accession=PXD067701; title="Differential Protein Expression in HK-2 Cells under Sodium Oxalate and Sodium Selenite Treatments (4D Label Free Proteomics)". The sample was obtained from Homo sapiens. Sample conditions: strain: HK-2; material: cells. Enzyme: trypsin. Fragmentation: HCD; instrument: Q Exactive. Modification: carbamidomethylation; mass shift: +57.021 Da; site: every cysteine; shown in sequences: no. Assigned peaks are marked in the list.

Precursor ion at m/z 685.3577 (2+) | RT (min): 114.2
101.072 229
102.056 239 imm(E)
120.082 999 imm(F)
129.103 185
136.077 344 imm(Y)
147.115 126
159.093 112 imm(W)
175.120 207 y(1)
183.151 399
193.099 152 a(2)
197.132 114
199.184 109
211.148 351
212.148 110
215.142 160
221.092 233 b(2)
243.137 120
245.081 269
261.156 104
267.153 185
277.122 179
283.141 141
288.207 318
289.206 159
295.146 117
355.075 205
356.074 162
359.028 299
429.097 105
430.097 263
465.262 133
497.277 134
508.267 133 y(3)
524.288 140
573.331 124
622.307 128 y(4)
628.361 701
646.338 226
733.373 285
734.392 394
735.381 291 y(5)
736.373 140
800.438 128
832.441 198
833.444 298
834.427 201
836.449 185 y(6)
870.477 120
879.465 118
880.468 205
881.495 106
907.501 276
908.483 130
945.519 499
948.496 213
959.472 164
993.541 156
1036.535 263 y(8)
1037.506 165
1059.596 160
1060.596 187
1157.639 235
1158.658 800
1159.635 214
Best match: GYLEATLNWFR - 85% or other - 15%
Matched intensity: 23% | Protein match: Inorganic pyrophosphatase 2, mitochondrial (PPA2, Q9H2U2) | Protein positions: 229-239 | Neutral mass: 1368.701 Da | Order not shown by the fragments: G1-Y2, E4-A5, W9-F10